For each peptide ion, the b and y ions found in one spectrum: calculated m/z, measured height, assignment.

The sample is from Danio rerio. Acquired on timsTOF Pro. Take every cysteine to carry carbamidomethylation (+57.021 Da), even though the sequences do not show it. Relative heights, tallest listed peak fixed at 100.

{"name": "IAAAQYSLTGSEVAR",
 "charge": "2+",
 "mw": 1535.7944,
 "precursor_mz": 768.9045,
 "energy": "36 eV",
 "mz": [246.156, 256.166, 327.203, 345.224, 455.261, 474.267, 618.321, 618.325, 705.357, 719.368, 832.452, 919.484, 919.488, 1082.548],
 "height": [33.7, 63.0, 52.2, 28.3, 37.0, 12.0, 64.1, 10.9, 37.0, 100.0, 26.1, 23.9, 65.2, 10.9],
 "ann": ["y_2", "b_3", "b_4", "y_3", "b_5", "y_4", "y_6", "b_6", "b_7", "y_7", "y_8", "y_9", "b_9", "y_10"]}

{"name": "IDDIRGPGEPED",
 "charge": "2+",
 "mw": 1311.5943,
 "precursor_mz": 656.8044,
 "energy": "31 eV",
 "mz": [229.118, 263.087, 344.145, 360.140, 457.229, 489.183, 613.330, 643.257, 670.352, 700.278, 767.405, 824.426, 856.380, 953.469, 969.464, 1084.491, 1199.517],
 "height": [2.9, 2.7, 23.1, 100.0, 6.2, 9.9, 41.3, 2.7, 23.9, 7.0, 5.9, 10.5, 19.3, 57.4, 2.7, 3.2, 5.4],
 "ann": ["b_2", "y_2", "b_3", "y_3", "b_4", "y_4", "b_5", "y_6", "b_6", "y_7", "b_7", "b_8", "y_8", "b_9", "y_9", "y_10", "y_11"]}

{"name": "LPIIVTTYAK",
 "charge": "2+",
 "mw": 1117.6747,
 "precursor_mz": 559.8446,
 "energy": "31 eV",
 "mz": [211.144, 218.150, 324.228, 381.213, 437.312, 482.261, 536.381, 583.309, 637.428, 682.377, 738.476, 795.461, 901.539, 908.545, 1005.598],
 "height": [10.1, 4.4, 6.9, 4.7, 5.3, 2.0, 4.4, 14.7, 0.9, 67.6, 0.8, 100.0, 0.7, 3.7, 4.5],
 "ann": ["b_2", "y_2", "b_3", "y_3", "b_4", "y_4", "b_5", "y_5", "b_6", "y_6", "b_7", "y_7", "b_8", "y_8", "y_9"]}

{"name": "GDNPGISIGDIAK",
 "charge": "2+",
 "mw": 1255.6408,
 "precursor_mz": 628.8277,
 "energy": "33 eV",
 "mz": [218.150, 287.099, 331.234, 384.151, 441.173, 446.261, 503.282, 554.257, 616.366, 703.398, 811.394, 816.483, 873.504, 970.557, 1110.543],
 "height": [17.7, 30.6, 37.9, 37.9, 21.8, 51.6, 52.4, 66.1, 52.4, 100.0, 39.5, 25.8, 94.3, 46.0, 7.3],
 "ann": ["y_2", "b_3", "y_3", "b_4", "b_5", "y_4", "y_5", "b_6", "y_6", "y_7", "b_9", "y_8", "y_9", "y_10", "b_12"]}

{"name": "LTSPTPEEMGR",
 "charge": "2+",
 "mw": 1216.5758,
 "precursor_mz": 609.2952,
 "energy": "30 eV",
 "mz": [215.139, 363.181, 492.223, 500.271, 621.266, 718.319, 726.367, 819.367, 855.409, 916.419, 986.450, 1003.451, 1104.499],
 "height": [22.6, 3.9, 18.3, 17.8, 30.4, 100.0, 13.9, 17.0, 3.9, 36.5, 16.5, 28.3, 16.1],
 "ann": ["b_2", "y_3", "y_4", "b_5", "y_5", "y_6", "b_7", "y_7", "b_8", "y_8", "b_9", "y_9", "y_10"]}

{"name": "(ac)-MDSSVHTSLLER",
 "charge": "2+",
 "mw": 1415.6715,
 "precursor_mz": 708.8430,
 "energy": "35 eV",
 "mz": [289.085, 304.162, 376.117, 417.246, 463.149, 617.362, 699.277, 718.409, 855.468, 954.537, 1000.440, 1041.569, 1128.601],
 "height": [64.7, 47.1, 76.5, 54.9, 78.4, 90.2, 80.4, 52.9, 80.4, 33.3, 58.8, 100.0, 54.9],
 "ann": ["b_2", "y_2", "b_3", "y_3", "b_4", "y_5", "b_6", "y_6", "y_7", "y_8", "b_9", "y_9", "y_10"]}

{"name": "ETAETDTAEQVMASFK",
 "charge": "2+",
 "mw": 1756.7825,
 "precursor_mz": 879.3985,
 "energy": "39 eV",
 "mz": [231.098, 294.181, 302.135, 381.213, 431.177, 452.250, 532.225, 583.291, 647.252, 682.359, 748.300, 810.418, 819.337, 939.460, 948.379, 1010.498, 1076.438, 1111.545, 1175.506, 1226.572, 1306.547, 1327.620, 1527.700],
 "height": [14.8, 51.0, 53.7, 100.0, 42.9, 91.9, 23.5, 42.3, 17.4, 22.8, 16.1, 50.3, 29.5, 24.2, 14.8, 13.4, 34.9, 30.2, 6.0, 22.8, 14.8, 7.4, 6.7],
 "ann": ["b_2", "y_2", "b_3", "y_3", "b_4", "y_4", "b_5", "y_5", "b_6", "y_6", "b_7", "y_7", "b_8", "y_8", "b_9", "y_9", "b_10", "y_10", "b_11", "y_11", "b_12", "y_12", "y_14"]}

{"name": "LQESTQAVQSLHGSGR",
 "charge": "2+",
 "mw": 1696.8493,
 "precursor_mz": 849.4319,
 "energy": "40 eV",
 "mz": [232.140, 242.150, 319.172, 371.193, 376.194, 458.225, 513.253, 559.272, 626.337, 687.331, 713.369, 758.368, 841.427, 857.436, 940.496, 985.495, 1011.533, 1072.527, 1139.592, 1185.611, 1240.639, 1322.670, 1327.671, 1456.714],
 "height": [25.1, 25.7, 21.1, 34.5, 100.0, 56.2, 52.6, 32.7, 19.9, 37.4, 59.1, 32.7, 60.8, 24.0, 13.5, 12.3, 17.5, 5.8, 11.1, 11.7, 12.3, 7.0, 25.7, 11.7],
 "ann": ["y_2", "b_2", "y_3", "b_3", "y_4", "b_4", "y_5", "b_5", "y_6", "b_6", "y_7", "b_7", "y_8", "b_8", "y_9", "b_9", "y_10", "b_10", "y_11", "b_11", "y_12", "b_12", "y_13", "y_14"]}